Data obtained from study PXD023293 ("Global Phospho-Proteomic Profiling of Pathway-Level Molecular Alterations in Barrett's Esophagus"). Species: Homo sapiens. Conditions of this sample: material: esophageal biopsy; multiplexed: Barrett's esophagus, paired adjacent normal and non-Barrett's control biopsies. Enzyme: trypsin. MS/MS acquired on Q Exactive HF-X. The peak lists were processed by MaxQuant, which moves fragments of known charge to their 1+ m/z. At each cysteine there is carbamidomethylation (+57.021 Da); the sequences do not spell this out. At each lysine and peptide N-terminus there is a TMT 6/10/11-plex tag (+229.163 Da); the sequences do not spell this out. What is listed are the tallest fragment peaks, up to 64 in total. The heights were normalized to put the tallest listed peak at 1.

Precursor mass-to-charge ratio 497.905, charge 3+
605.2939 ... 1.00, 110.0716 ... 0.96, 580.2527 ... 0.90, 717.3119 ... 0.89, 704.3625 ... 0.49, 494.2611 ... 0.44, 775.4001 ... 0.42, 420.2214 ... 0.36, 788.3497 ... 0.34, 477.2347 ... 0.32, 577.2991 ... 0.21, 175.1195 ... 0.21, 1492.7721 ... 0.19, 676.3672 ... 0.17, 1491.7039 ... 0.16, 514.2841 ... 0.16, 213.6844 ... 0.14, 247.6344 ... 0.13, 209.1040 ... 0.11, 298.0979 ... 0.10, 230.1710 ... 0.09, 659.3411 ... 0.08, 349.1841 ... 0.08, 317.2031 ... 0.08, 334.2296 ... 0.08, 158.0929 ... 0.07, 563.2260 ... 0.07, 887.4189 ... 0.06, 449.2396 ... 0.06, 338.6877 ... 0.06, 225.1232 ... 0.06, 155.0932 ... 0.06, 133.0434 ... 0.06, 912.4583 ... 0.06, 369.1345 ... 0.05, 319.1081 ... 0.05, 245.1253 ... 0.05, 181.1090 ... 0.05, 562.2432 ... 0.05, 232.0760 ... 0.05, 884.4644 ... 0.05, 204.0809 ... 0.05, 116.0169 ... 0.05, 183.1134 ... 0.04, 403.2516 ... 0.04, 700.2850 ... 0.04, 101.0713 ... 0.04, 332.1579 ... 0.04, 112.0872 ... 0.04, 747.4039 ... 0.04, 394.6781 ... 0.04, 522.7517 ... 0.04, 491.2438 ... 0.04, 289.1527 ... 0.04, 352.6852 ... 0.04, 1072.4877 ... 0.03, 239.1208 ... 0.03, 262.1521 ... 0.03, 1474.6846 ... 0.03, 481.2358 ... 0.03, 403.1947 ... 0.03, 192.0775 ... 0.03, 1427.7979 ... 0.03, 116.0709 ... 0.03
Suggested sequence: SCQVAHCASSR
Match confidence: 99%
PTMs: only the fixed ones; Bonds covered: 10 of 10; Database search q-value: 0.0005; Source protein: Histone acetyltransferase p300 (EP300, Q09472); Organism: Homo sapiens; Measured neutral mass: 1490.693 Da; Order not shown by the fragments: none
Marked peaks: y1 at 175.12, y2 at 262.15, y3 at 349.18, y4 at 420.22, y5 at 580.25, y6 at 717.31, y7 at 788.35, y7++ at 394.68, y8 at 887.42, b1 at 317.20, b2 at 477.23, b3 at 605.29, b4 at 704.36, b5 at 775.40, b6 at 912.46, b7 at 1072.49, y1-NH3 at 158.09, y2-NH3 at 245.13, y3-NH3 at 332.16, y4-NH3 at 403.19, y5-H2O at 562.24, y5-NH3 at 563.23, y6-NH3 at 700.29, a2 at 449.24, a3 at 577.30, a4 at 676.37, a5 at 747.40, a6 at 884.46, precursor at 1491.70, int. AH-CO at 181.11, int. CA-CO at 204.08, int. AH at 209.10, int. CA at 232.08, int. HC at 298.10, int. CAS at 319.11, int. AHC at 369.13, Q immonium at 101.07, H immonium at 110.07, R-NH3 immonium at 112.09, C(cam) immonium at 133.04, whole tag at 230.17